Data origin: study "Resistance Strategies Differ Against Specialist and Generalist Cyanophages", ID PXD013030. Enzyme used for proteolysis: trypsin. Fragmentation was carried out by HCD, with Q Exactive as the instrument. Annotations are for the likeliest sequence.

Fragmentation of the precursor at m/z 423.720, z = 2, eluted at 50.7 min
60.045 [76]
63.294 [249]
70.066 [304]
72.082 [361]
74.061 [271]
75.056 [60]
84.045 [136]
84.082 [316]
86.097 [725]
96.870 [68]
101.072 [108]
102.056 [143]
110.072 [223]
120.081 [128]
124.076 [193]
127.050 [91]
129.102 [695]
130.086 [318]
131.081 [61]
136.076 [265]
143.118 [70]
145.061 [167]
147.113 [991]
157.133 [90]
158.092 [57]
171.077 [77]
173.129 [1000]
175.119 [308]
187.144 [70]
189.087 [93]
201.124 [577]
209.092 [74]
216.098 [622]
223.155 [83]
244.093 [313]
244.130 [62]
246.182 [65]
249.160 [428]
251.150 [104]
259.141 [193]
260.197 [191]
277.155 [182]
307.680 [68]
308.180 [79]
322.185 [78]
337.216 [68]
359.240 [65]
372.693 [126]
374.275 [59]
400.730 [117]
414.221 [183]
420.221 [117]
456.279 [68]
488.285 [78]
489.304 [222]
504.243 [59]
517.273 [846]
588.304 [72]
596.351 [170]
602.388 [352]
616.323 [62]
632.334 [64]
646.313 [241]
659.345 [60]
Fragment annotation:
- 175.119: y(1) +R
- 420.221: y(4) +SSA
- 517.273: y(5) +P
- 259.141: y(5)^2+
- 646.313: y(6) +E
- 201.124: b(2) +SL
- 158.092: y(1)-NH3
- 60.045: a(1)
- 173.129: a(2)
- 70.066: immonium P
- 84.045: immonium E-H2O
- 86.097: immonium L/I
- 102.056: immonium E
Top hit: SLEPSSAR (confidence 0.98)
Mods: none | Formula: C34H59N11O14 | Calculated monoisotopic mass: 845.4243 Da | Matched intensity: 34% | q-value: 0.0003 | Precursor neutral mass: 845.425 Da